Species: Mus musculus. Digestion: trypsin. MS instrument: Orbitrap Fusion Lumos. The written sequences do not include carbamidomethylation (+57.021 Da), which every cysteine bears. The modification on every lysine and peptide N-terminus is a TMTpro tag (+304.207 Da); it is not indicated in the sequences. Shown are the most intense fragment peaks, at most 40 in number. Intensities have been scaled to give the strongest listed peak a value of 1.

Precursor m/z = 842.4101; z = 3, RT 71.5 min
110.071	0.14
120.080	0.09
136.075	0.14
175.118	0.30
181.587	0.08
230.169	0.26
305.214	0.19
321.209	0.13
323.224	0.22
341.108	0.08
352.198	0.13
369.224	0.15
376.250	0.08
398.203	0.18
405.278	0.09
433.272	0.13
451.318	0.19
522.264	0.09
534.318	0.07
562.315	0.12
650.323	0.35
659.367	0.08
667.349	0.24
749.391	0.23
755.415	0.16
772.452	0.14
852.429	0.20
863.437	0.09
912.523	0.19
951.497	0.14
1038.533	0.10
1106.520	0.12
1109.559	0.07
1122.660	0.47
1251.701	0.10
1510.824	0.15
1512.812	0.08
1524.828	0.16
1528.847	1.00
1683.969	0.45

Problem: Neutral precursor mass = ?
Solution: With 1.00728 as the proton mass, (m/z − 1.00728) × 3 = 2524.208 Da.

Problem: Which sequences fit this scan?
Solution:
1) GCQVNQDYFASVNAPSNPPR, probability 0.99

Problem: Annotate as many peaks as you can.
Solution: {"y1": 175.118, "y3": 369.224, "y6": 667.349, "y8": 852.429, "y9": 951.497, "y10": 1038.533, "y11": 1109.559, "b2": 522.264, "b3": 650.323, "b4": 749.391, "b5": 863.437, "b7": 1106.520, "y3-NH3": 352.198, "imm F": 120.080, "imm Y": 136.075, "whole tag": 305.214}